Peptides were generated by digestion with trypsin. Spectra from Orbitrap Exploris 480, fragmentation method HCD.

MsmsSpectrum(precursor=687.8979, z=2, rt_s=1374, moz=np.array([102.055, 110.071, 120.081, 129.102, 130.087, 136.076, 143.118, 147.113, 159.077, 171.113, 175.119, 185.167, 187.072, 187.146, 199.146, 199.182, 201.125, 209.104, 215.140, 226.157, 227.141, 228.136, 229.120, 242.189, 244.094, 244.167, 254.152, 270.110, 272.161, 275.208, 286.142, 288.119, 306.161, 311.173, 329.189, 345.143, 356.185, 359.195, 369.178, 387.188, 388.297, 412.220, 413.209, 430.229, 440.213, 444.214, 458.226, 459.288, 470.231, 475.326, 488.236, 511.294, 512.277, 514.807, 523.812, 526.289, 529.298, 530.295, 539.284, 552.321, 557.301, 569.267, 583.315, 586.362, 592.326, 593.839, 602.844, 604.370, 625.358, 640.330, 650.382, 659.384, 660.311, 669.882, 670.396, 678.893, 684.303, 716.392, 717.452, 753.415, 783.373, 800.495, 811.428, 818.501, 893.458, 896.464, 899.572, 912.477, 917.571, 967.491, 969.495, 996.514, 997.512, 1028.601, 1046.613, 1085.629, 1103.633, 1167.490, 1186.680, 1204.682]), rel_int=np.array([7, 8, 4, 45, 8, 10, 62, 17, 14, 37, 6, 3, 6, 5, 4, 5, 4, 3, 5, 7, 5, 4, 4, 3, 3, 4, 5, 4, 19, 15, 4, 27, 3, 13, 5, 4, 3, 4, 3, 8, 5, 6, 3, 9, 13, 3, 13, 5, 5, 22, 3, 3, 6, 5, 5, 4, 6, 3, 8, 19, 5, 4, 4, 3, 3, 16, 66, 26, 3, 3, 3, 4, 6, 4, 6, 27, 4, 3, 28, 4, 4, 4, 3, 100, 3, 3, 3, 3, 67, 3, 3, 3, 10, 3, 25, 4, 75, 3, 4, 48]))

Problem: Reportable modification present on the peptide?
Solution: No reportable modification.

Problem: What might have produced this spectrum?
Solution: GLTGEVTIESLKK, 0.85; alternatively GITGEVTIESLKK, 0.10

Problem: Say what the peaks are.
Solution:
- y7+, 818.501
- y10+, 1103.633
- y8+, 917.571
- y11++, 602.844
- a2+, 143.118
- y11+, 1204.682
- y1-H2O+, 129.102
- b2+, 171.113
- y6+, 717.452
- int. TGE, 288.119
- parent-H2O++, 678.893
- y5+, 604.370
- y9+, 1046.613
- y4+, 475.326
- b3+, 272.161
- y10++, 552.321
- y1+, 147.113
- y11-H2O++, 593.839
- y2+, 275.208
- int. TG, 159.077
- b5+, 458.226
- b5-H2O+, 440.213
- b4-H2O+, 311.173
- a5+, 430.229
- int. TGEV, 387.188
- y1-NH3+, 130.087
- b6-H2O+, 539.284
- imm(E), 102.055
- int. GE, 187.072
- y9++, 523.812
- b3-H2O+, 254.152
- y9-H2O++, 514.807
- int. LT, 215.140
- y8++, 459.288
- int. LT-CO, 187.146
- y3+, 388.297
- y11-H2O+, 1186.680
- int. VT, 201.125
- a3+, 244.167
- y10-H2O+, 1085.629
- b8-H2O+, 753.415
- int. EV, 229.120
- y7-H2O+, 800.495
- y12++, 659.384
- int. TGE-H2O, 270.110
- int. GEV, 286.142
- int. LK, 242.189
- y9-H2O+, 1028.601
- b10-H2O+, 969.495
- b7-H2O+, 640.330
- y5-H2O+, 586.362
- y12-H2O++, 650.382

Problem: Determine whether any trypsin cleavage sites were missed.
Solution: 1, after K12.